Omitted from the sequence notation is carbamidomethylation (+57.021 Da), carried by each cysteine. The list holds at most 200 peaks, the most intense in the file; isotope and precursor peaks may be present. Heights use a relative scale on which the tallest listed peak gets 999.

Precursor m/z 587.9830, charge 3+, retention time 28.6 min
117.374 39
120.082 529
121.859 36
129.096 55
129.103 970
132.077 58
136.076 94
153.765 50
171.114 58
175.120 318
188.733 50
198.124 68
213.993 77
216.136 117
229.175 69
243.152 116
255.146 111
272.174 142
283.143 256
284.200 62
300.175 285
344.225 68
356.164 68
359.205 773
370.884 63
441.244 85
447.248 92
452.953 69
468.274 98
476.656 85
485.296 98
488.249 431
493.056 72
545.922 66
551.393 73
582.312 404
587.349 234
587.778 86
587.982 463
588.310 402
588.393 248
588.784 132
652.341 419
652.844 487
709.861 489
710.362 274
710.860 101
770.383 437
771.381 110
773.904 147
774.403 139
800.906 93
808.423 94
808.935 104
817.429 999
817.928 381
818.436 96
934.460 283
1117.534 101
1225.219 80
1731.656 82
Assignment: KSKNGLYEIEN[Deamidated]GRPR
Posterior probability: 0.60
Close rivals: KSKN[Deamidated]GLYEIENGRPR - 0.40
Too few site-determining ions to place the modification firmly.
Source protein: ADP-ribose pyrophosphatase, mitochondrial (NUDT9, Q9BW91)
Protein positions: 134-148
Protein's organism: Homo sapiens
Neutral mass: 1760.927 Da
What each peak is, assuming the first: 136.076 (immonium Y), 171.114 (int(GL)), 175.120 (y1), 198.124 (b2-H2O), 216.136 (b2), 243.152 (y4++), 255.146 (y2-NH3), 272.174 (y2), 344.225 (b3), 441.244 (b4-NH3), 468.274 (y4-NH3), 485.296 (y4), 582.312 (precursor-NH3+++), 587.982 (precursor+++), 652.844 (y11++), 709.861 (y12++), 710.362 (y12++ 13C), 710.860 (y12++ 13C2), 773.904 (y13++), 774.403 (y13++ 13C), 808.423 (y14-H2O++), 817.429 (y14++), 817.928 (y14++ 13C), 818.436 (y14++ 13C2), 1117.534 (y9-NH3)

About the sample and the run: Material from Homo sapiens was analysed. The peptides come from proteins digested with trypsin. MS/MS fragmentation: HCD.